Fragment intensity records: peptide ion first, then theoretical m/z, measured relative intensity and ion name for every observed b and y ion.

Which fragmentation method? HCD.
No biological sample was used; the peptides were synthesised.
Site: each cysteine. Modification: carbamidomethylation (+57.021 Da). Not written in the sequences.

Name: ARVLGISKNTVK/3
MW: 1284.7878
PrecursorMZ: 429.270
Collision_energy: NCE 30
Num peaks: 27
147.113 500 y1
228.146 60 b2
246.181 50 y2
249.163 20 b5^2
295.187 40 y5^2
327.214 120 b3
338.703 210 y6^2
347.229 40 y3
349.221 20 b7^2
395.245 30 y7^2
413.269 20 b8^2
423.756 30 y8^2
440.298 110 b4
461.272 260 y4
470.290 90 b9^2
480.298 30 y9^2
497.319 999 b5
520.814 190 b10^2
570.348 90 b11^2
589.367 140 y5
610.404 330 b6
676.399 390 y6
697.436 150 b7
789.483 20 y7
825.531 60 b8
846.504 30 y8
939.573 20 b9

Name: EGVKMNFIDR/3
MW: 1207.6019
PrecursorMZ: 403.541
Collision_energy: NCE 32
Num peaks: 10
175.119 669 y1
187.071 10 b2
202.119 20 y3^2
275.653 20 y4^2
290.146 999 y2
403.230 749 y3
462.242 50 y7^2
550.298 190 y4
664.341 100 y5
795.382 100 y6

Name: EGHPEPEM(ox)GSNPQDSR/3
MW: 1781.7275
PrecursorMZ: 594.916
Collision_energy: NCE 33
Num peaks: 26
175.119 50 y1
262.151 230 y2
301.648 460 y5^2
324.130 200 b3
358.670 20 y6^2
377.178 120 y3
388.664 30 b7^2
421.183 40 b4
462.182 100 b8^2
490.693 70 b9^2
504.214 30 y9^2
505.237 130 y4
534.209 40 b10^2
550.226 240 b5
602.289 999 y5
617.262 40 y11^2
647.278 30 b6
716.332 230 y6
776.321 210 b7
803.364 50 y7
860.386 160 y8
923.356 70 b8
980.378 60 b9
1007.421 20 y9
1067.410 30 b10
1181.453 60 b11

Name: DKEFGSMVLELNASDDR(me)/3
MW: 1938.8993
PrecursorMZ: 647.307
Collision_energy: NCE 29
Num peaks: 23
189.135 210 y1
244.129 30 b2
304.162 380 y2
373.172 40 b3
402.696 110 y7^2
419.188 150 y3
447.705 50 b8^2
504.247 40 b9^2
506.221 589 y4
568.768 40 b10^2
577.262 519 b5
625.310 40 b11^2
638.814 40 y11^2
664.294 40 b6
691.301 999 y6
717.850 40 b13^2
795.334 300 b7
804.385 500 y7
894.403 619 b8
933.427 350 y8
1007.487 160 b9
1046.511 240 y9
1136.529 509 b10

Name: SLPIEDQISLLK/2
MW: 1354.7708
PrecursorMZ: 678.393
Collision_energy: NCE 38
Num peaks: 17
147.113 440 y1
201.123 280 b2
260.197 380 y2
298.176 90 b3
373.281 210 y3
411.260 20 b4
460.313 629 y4
573.397 200 y5
578.335 200 y10^2
655.330 20 b6
701.456 200 y6
783.388 140 b7
816.483 330 y7
896.472 50 b8
945.525 999 y8
1058.609 410 y9
1155.662 180 y10

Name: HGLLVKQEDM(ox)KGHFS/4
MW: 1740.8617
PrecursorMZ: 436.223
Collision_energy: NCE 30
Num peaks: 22
106.050 150 y1
195.088 450 b2
253.118 380 y2
288.150 30 y5^2
308.172 559 b3
361.668 490 y6^2
388.742 150 b7^2
390.177 40 y3
408.189 70 y10^3
421.256 999 b4
441.212 30 y11^3
447.199 240 y4
453.264 130 b8^2
497.258 709 b13^3
510.777 799 b9^2
520.324 689 b5
546.280 40 b14^3
547.732 50 y9^2
575.294 120 y5
611.780 190 y10^2
661.314 30 y11^2
676.853 70 b12^2